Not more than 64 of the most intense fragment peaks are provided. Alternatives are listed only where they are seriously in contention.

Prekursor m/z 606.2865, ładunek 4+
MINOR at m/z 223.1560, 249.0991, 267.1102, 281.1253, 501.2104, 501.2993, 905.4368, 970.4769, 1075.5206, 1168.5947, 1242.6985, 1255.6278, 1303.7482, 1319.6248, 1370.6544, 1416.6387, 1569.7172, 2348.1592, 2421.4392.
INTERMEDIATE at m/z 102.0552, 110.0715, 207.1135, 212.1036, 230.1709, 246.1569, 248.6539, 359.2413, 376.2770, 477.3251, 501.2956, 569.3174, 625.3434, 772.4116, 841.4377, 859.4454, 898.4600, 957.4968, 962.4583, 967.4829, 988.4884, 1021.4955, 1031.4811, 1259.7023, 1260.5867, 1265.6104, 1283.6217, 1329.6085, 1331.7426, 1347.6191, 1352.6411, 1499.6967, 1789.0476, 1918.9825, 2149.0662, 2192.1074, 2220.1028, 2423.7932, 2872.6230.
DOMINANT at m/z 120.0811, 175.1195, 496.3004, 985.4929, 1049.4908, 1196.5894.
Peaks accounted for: [(175.1195, "y1 +R"), (246.1569, "y2 +A"), (359.2413, "y3 +I"), (496.3004, "y4 +H"), (248.6539, "y4^2"), (625.3434, "y5 +E"), (772.4116, "y6 +F"), (859.4454, "y7 +S"), (988.4884, "y8 +E"), (1075.5206, "y9 +S"), (501.2993, "b2 +[TMT6plex]-RD"), (905.4368, "b5 +QM[Oxidation]E"), (962.4583, "b6 +G"), (1049.4908, "b7 +S"), (1260.5867, "b9 +PN"), (1347.6191, "b10 +S"), (841.4377, "y7-H2O"), (970.4769, "y8-H2O"), (1499.6967, "y14-H2O"), (898.4600, "b6-CH4SO"), (985.4929, "b7-CH4SO"), (1031.4811, "b7-H2O"), (1196.5894, "b9-CH4SO"), (1283.6217, "b10-CH4SO"), (1329.6085, "b10-H2O"), (1370.6544, "b11-CH4SO"), (1416.6387, "b11-H2O"), (1021.4955, "a7"), (1319.6248, "a10"), (212.1036, "PN internal"), (249.0991, "EH-H2O internal"), (267.1102, "EH internal"), (501.2104, "SFEH internal"), (102.0552, "immonium E"), (110.0715, "immonium H"), (120.0811, "immonium F"), (230.1709, "cleaved tag")]
Hits:
#1 [TMT6plex]-RDQM[Oxidation]EGSPNSSESFEHIAR 99%
Modifications: a TMT 6/10/11-plex tag on the N-terminus and oxidation on M4
Theoretical neutral mass: 2421.1182 Da
Error: -0.5 ppm
Taxon: Homo sapiens
Order not shown by the fragments: R1-D2, Q3-E5, P8-N9

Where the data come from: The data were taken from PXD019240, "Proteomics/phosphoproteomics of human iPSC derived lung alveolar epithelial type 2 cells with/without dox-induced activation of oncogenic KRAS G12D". Sample source (organism): Homo sapiens. Conditions of this sample: strain: iPSC line with NKX2-1 GFP and SFTPC tdTomato reporters; material: iPSC-derived alveolar epithelial type 2 cells; genotype: doxycycline-inducible KRAS G12D in AAVS1; extract: whole proteome; tmt mix: doxycycline vs vehicle. The enzyme used for digestion was trypsin. The experiment used Q Exactive HF-X as its mass spectrometer. Fragment peaks have been charge-reduced to 1+ wherever their charge could be determined.